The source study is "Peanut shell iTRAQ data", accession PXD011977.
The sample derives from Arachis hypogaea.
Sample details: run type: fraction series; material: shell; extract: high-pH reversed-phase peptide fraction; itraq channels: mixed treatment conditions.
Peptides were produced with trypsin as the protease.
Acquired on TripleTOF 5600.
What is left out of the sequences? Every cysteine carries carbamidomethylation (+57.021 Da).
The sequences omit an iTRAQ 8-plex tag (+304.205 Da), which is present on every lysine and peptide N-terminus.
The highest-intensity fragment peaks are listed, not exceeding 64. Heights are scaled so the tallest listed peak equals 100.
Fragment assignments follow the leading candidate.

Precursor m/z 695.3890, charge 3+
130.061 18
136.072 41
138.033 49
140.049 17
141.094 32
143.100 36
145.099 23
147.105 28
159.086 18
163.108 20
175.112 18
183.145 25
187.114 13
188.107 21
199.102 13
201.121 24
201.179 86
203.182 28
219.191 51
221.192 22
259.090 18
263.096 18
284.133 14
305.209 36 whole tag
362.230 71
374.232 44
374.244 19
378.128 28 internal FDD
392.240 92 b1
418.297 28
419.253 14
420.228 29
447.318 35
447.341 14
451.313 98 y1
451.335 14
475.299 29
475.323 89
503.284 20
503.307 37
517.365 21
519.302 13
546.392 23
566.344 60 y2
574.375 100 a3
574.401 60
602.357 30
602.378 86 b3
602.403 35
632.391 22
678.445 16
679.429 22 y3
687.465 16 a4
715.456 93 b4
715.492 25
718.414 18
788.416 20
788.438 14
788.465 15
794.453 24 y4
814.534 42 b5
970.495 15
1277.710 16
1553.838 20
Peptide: SPIIVFDDVDIDK (prob. 99%)
Calculated mass: 2083.1662 Da
Error: -10.1 ppm
Share of listed intensity explained: 33%
Bonds covered: 8 of 12
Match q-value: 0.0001
Neutral mass: 2083.145 Da